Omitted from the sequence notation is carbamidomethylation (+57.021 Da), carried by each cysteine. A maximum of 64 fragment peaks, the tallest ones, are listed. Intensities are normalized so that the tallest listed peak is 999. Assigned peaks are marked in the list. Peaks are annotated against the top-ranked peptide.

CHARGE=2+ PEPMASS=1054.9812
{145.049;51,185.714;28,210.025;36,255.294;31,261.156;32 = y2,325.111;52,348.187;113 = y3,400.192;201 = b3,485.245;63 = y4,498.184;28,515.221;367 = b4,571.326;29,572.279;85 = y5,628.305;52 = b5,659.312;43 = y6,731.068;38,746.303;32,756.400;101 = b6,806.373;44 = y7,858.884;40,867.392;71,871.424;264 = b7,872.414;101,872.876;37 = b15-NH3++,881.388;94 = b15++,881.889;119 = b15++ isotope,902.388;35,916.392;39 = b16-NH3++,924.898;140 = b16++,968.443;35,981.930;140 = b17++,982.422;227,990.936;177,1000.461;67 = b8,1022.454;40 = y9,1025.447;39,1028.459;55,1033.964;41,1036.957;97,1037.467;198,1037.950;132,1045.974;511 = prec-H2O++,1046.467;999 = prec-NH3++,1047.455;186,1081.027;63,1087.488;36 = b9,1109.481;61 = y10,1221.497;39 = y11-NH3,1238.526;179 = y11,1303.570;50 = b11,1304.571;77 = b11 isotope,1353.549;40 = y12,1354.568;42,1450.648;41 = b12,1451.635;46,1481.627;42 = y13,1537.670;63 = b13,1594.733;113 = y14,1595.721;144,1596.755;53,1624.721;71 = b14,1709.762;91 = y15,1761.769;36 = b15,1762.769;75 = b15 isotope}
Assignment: RQDDIKDESSEFSSHSNK (near certain, 99%)
Molecular formula: C85H133N27O36 | Explained intensity: 68% | Backbone bonds with an ion: 14 of 17 | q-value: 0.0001 | Precursor neutral mass: 2107.948 Da

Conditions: The study covers Homo sapiens and Mus musculus. Digestion was done with trypsin. Analysis was carried out on Q Exactive.